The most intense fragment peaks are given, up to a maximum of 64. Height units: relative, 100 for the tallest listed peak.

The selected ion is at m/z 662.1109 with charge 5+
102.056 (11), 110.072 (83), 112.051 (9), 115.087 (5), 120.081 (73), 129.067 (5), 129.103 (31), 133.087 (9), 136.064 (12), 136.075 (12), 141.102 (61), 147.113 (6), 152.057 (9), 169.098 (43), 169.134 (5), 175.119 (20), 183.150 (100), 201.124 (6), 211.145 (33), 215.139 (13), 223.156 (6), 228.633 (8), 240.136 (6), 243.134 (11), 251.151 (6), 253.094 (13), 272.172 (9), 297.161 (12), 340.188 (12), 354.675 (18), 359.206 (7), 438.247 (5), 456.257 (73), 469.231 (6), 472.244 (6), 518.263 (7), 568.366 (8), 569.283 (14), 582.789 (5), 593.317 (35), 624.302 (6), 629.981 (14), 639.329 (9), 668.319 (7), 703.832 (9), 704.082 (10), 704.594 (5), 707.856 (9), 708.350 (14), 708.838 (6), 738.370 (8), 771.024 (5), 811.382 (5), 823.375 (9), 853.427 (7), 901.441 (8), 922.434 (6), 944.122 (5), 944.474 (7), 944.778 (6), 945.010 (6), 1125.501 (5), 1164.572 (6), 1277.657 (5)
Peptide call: PAPIEEGSNT[Phospho]PGRQSPGHHIELVDDHPSPR (45%); alternatively PAPIEEGSNTPGRQS[Phospho]PGHHIELVDDHPSPR (35%); alternatively PAPIEEGS[Phospho]NTPGRQSPGHHIELVDDHPSPR (15%)
Localization is not certain.
Ion assignments, assuming the first:
- 102.056: imm E
- 110.072: imm H
- 141.102: a2
- 169.098: b2
- 175.119: y1
- 183.150: int(PI-CO)
- 211.145: int(PI)
- 215.139: int(IE-CO)
- 223.156: int(HI-CO)
- 228.633: y4++
- 243.134: int(IE)
- 251.151: int(HI)
- 253.094: int(DH)
- 272.172: y2
- 297.161: y5++
- 340.188: int(PIE)
- 354.675: y6++
- 359.206: y3
- 438.247: y4-H2O
- 456.257: y4
- 469.231: int(PIEE)
- 472.244: y12+++
- 518.263: y9++
- 569.283: y15+++
- 582.789: y10++
- 593.317: y5
- 639.329: y11++
- 707.856: y12++
- 708.350: y6
- 708.838: b14-H3PO4++
- 823.375: y7
- 853.427: y15++
- 922.434: y8
- 1164.572: y10
- 1277.657: y11

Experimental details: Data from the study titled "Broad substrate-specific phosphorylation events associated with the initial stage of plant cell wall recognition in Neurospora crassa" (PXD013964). Organism(s): Neurospora crassa. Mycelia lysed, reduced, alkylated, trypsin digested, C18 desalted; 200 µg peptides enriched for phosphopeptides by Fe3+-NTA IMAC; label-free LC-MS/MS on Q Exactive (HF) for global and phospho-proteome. Sample details: strain: FGSC 2489; genotype: wild type; medium: Vogel's salts, pre-grown on 2% sucrose; treatment: D-xylose; dose: 2 mM; time: 2 minute; extract: IMAC phosphopeptide enrichment. The proteins were cleaved with trypsin.